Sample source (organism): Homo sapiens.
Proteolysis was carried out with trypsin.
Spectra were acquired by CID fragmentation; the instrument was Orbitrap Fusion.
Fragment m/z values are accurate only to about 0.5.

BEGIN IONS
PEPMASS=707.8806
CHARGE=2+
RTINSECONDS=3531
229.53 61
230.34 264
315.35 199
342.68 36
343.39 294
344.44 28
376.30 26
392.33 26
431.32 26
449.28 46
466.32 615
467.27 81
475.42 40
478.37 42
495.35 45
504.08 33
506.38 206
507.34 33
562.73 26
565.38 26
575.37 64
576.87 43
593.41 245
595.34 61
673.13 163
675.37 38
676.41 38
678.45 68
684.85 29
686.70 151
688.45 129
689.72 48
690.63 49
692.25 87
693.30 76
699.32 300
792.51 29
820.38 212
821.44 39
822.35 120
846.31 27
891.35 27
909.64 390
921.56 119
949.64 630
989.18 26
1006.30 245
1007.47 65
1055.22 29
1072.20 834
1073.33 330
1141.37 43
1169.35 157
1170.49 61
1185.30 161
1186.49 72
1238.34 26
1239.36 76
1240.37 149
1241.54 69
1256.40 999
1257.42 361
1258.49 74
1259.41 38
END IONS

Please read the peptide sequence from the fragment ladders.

Precursor m/z 707.8806, charge 2+, neutral mass 1413.747 Da.

Series: y; read from: C-terminus; start: water plus a proton (19.018):
y ion 466.32: +447.30 = unidentified residues
y ion 595.34: +129.02 = E
y ion 822.35: +227.01 = tentatively A + R, or L/I + N, or Q + V, order unknown
y ion 909.64: +87.29 = S
y ion 1072.20: +162.56 = Y
Mass difference, last y ion to MH+: 342.55 = L/I with the terminal +229.16

b ladder, read from the N-terminal end, beginning with a proton (1.007):
b1 343.39: +342.38 = L/I with the terminal +229.16
b2 506.38: +162.99 = Y
b3 593.41: +87.03 = S
b5 820.38: +226.97 = tentatively A + R, or L/I + N, or Q + V, order unknown
b6 949.64: +129.26 = E
b7 1006.30: +56.66 = G
b8 1169.35: +163.05 = Y
Delta mass, final b ion to full peptide (MH+ minus water): 227.39 = tentatively A + R, or L/I + N, or Q + V, order unknown

These singly charged ions give only part of the sequence: [TMT6plex]-LYS(226.97 Da)EGY(227.39 Da). Mass does not tell L from I, so L stands for either.

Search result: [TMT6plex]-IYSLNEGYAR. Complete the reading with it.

226.97: LN, 227.127 by calculation
227.39: AR, 227.138 by calculation
The peptide's calculated mass is 1413.746 Da.

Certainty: 99%
Assignments: y(9)+ (1072.20), b(6)+ (949.64), y(4)+ (466.32), y(8)+ (909.64), y(9)+ M+1 (1073.33), b(1)+ (343.39), b(3)+ (593.41), b(7)+ (1006.30), b(5)+ (820.38), b(2)+ (506.38), a(1)+ (315.35), b(8)+ (1169.35), b(4)-H2O+ (688.45), y(7)+ (822.35), a(6)+ (921.56), y(6)-NH3+ (692.25), y(4)+ M+1 (467.27), a(4)+ (678.45), b(7)+ M+1 (1007.47), b(3)-H2O+ (575.37), y(5)+ (595.34), b(8)+ M+1 (1170.49), y(4)-NH3+ (449.28), a(2)+ (478.37), b(5)+ M+1 (821.44), b(2)+ M+1 (507.34), a(5)+ (792.51), y(8)-H2O+ (891.35), y(3)-NH3+ (392.33), a(3)+ (565.38)